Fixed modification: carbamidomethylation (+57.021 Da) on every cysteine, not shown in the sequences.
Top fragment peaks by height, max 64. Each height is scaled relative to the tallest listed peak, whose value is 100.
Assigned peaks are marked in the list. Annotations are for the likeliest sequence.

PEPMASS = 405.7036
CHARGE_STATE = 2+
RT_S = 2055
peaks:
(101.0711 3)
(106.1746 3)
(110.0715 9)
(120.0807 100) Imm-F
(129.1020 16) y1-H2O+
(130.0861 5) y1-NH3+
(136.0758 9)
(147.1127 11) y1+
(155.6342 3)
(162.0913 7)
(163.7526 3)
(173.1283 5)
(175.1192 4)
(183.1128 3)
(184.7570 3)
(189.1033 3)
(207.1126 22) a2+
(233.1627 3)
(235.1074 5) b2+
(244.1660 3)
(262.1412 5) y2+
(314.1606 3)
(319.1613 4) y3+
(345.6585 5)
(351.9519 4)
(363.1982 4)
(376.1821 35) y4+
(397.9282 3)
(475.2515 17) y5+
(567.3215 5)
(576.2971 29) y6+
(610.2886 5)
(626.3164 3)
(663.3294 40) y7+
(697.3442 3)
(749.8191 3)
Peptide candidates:
1) FSTVGGDK (confident, 99%)
PTMs: none | Molecular formula: C35H55N9O13 | Precursor mass error: +0.9 ppm | Explained intensity: 74% | Bond coverage: 7 of 7 | Species: Saccharomyces cerevisiae | Order not fixed by the main ion series: none

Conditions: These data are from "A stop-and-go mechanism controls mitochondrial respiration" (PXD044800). Source organism: Saccharomyces cerevisiae. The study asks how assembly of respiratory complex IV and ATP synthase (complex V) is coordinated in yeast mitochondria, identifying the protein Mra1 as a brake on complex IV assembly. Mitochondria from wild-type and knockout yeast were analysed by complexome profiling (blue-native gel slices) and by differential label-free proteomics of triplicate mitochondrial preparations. Mitochondria solubilised in digitonin for blue-native PAGE slices, or in Laemmli buffer for SDS-PAGE sections; in-gel tryptic digestion; nano-LC C18 reversed phase; Orbitrap Exploris 480, positive mode, data-dependent HCD MS/MS, label-free. The sample: material: mitochondria. The protein sample was treated with trypsin for digestion. Acquisition instrument: Orbitrap Exploris 480.